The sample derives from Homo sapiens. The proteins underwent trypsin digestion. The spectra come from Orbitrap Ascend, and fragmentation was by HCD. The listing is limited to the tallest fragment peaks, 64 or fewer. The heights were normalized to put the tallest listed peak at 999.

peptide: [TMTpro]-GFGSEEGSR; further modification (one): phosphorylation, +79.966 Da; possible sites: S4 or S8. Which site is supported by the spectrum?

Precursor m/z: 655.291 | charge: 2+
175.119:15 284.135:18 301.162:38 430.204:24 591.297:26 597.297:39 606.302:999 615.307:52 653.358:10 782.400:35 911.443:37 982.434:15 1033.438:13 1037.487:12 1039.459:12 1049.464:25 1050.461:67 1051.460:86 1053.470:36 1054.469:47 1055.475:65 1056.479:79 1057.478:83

Putting the modification on S8 matches b4+ at 653.358, b5+ at 782.400 and b6+ at 911.443; putting it on S4 does not. The site is S8: [TMTpro]-GFGSEEGS[Phospho]R.

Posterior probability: 0.99
Peak labels: 175.119 y1+, 301.162 y3-H3PO4+, 430.204 y4-H3PO4+, 606.302 p-H3PO4++, 653.358 b4+, 782.400 b5+, 911.443 b6+, 1037.487 b8-H3PO4+